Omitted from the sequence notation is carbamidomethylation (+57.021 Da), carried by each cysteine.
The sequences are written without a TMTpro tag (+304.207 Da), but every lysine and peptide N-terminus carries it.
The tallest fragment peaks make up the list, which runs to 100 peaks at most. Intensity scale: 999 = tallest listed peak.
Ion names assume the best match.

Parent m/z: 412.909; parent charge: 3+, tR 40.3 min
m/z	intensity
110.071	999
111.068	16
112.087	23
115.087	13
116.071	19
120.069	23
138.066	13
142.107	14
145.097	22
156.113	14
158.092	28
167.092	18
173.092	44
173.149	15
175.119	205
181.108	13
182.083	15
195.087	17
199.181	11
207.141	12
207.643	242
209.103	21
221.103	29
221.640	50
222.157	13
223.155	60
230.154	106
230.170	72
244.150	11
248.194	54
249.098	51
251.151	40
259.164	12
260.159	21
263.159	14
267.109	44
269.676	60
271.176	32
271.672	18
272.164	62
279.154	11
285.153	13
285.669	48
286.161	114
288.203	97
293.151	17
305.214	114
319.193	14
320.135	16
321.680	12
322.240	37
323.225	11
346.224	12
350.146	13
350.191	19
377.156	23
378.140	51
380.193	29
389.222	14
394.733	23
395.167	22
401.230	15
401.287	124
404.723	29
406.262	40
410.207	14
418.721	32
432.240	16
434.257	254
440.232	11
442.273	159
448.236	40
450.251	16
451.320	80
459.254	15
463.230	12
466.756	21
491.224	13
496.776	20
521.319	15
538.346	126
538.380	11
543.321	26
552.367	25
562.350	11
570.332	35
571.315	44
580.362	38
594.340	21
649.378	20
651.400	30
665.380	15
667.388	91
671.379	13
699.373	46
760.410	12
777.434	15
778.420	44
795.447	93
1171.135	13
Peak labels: y1 = 175.119 | y2 = 288.203 | y3 = 401.287 | y4 = 538.346 | y4²⁺ = 269.676 | y5 = 667.388 | y6 = 795.447 | b1 = 442.273 | b1²⁺ = 221.640 | b2 = 570.332 | b2²⁺ = 285.669 | b3 = 699.373 | b3²⁺ = 350.191 | b4²⁺ = 418.721 | y1-NH3 = 158.092 | y2-NH3 = 271.176 | y4-NH3 = 521.319 | y5-H2O = 649.378 | y6-H2O = 777.434 | y6-NH3 = 778.420 | y6-H2O²⁺ = 389.222 | b4-NH3²⁺ = 410.207 | a3 = 671.379 | HI-CO internal = 223.155 | EH-H2O internal = 249.098 | HI internal = 251.151 | EH internal = 267.109 | QEH-H2O internal = 377.156 | EHI internal = 380.193 | QEH internal = 395.167 | imm. H = 110.071 | imm. R-NH3 = 112.087 | intact tag = 305.214
Rank 1: HQEHILR [very high]
Elemental formula: C48[13C]7H90N16[15N]2O14
Calculated monoisotopic mass: 1235.7059 Da
Intensity explained: 57%
Bonds covered: 6 of 6
Measured neutral mass: 1235.705 Da
Residues whose order the peaks leave open: none

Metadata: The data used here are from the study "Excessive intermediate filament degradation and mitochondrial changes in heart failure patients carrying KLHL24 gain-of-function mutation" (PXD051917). Sampled organism(s): Homo sapiens. The protein sample was treated with trypsin for digestion. Instrument: Orbitrap Exploris 480 (fragmentation by HCD).